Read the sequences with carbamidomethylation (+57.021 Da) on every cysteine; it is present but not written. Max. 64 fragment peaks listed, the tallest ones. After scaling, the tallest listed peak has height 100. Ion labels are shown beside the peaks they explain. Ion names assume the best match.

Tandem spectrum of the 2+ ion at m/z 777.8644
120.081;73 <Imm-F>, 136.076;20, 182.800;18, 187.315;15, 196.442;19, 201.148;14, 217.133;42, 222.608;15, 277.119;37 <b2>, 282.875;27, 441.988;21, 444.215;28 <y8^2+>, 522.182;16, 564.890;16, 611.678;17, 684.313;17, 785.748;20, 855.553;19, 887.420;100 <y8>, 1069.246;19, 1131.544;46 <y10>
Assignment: FEFPFPSAEEAQR (90%)
Mods: none
Molecular formula: C72H99N17O22
Bond coverage: 3 of 12
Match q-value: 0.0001
From protein: Coiled-coil and C2 domain-containing protein 1B (CC2D1A, A0A671TME7)
Location: 727-739
Taxon: Sparus aurata
Measured neutral mass: 1553.714 Da
Order not fixed by the main ion series: F1-E2, P4-F5, P6-R13

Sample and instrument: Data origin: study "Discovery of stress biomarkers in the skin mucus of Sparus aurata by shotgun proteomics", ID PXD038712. Species: Sparus aurata. Recorded for this sample: material: skin mucus; treatment: hypoxia. The peptides come from proteins digested with trypsin. Acquisition instrument: Q Exactive.